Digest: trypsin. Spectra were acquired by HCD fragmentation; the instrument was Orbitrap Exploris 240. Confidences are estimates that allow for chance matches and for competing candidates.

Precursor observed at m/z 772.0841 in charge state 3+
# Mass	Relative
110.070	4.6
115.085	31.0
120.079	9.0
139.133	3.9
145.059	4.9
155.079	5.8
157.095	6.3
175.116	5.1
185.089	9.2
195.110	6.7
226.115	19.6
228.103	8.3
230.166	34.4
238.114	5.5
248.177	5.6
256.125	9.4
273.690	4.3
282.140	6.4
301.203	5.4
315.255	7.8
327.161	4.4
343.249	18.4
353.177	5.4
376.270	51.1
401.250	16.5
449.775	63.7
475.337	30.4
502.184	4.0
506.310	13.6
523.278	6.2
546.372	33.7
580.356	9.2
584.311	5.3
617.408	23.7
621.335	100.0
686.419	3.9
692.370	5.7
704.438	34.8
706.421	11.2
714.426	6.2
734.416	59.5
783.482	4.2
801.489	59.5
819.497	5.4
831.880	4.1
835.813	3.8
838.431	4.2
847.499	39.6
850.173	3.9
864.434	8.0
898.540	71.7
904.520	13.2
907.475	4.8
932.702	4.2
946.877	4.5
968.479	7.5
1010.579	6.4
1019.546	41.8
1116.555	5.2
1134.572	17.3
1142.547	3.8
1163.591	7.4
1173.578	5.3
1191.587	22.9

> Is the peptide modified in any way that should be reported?
Yes, it bears a TMT 6/10/11-plex tag on the N-terminus and a TMT 6/10/11-plex tag on K18.

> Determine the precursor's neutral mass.
2313.230 Da, from (m/z − 1.00728) × 3.

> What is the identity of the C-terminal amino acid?
K, lysine.

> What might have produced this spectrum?
(+229.16)-IYDILGDDGPQPPSAAVK(+229.16) 99%

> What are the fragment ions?
ion	m/z
y1	376.270
y2	475.337
y3	546.372
y3^2	273.690
y4	617.408
y5	704.438
y6	801.489
y6^2	401.250
y7	898.540
y7^2	449.775
b1	343.249
b2	506.310
b3	621.335
b4	734.416
b5	847.499
b6	904.520
b7	1019.546
b8	1134.572
b9	1191.587
y6-H2O	783.482
b8-H2O	1116.555
b9-H2O	1173.578
a1	315.255
a4	706.421
a9	1163.591
int. GP	155.079
int. PS-CO	157.095
int. PS	185.089
int. PP	195.110
int. PQ	226.115
int. PSA-H2O	238.114
int. PSA	256.125
int. PPS	282.140
int. PSAA	327.161
int. PPSA	353.177
int. PPSAAV	523.278
cleaved tag	230.166

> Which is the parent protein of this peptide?
Erbin (Erbin, Q80TH2), residues 880 to 897.

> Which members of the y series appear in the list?
y1, y2, y3, y4, y5, y6 and y7.

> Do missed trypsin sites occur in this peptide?
Count: 0.